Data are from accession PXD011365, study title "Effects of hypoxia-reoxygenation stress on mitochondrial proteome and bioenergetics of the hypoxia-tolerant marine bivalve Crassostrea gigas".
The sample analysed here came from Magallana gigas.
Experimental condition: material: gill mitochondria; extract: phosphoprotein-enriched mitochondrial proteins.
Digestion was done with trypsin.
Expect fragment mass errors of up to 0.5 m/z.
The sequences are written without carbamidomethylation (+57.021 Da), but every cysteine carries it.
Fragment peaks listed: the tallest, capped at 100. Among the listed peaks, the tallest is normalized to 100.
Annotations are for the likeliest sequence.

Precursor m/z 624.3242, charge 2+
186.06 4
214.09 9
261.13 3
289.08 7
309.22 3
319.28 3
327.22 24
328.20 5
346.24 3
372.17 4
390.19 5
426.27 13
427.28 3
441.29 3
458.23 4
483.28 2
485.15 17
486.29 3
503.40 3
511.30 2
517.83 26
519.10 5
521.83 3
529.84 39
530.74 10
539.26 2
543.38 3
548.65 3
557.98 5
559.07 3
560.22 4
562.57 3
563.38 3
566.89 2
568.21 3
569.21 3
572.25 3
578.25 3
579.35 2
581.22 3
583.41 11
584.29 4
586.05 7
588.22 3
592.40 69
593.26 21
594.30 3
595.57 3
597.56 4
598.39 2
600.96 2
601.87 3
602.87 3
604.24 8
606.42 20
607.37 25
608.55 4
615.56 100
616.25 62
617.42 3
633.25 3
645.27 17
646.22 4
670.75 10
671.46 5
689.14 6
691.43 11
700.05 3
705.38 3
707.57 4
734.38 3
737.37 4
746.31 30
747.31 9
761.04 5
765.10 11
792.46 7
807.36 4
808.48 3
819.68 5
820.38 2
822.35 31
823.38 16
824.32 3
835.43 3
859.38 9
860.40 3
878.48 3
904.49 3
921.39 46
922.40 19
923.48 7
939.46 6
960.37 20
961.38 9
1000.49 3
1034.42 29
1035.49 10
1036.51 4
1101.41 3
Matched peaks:
a2	186.06
b2	214.09
b3-H2O	309.22
y3	319.28
b3	327.22
b4	426.27
b4 M+1	427.28
b5	483.28
y10^2	517.83
precursor-H2O^2	615.56
precursor-NH3^2	616.25
y6-H2O	633.25
y8	822.35
y8 M+1	823.38
y9	921.39
y9 M+1	922.40
b10	1000.49
y10	1034.42
y10 M+1	1035.49
b11	1101.41
Possible identities:
* NVIVGNNSMATK [99%]
Modified residues: none; Molecular formula: C51H90N16O18S; Precursor error: -0.1 ppm; Explained intensity: 42%; Measured neutral mass: 1246.634 Da; Residues whose order the peaks leave open: N1-V2, N6-M9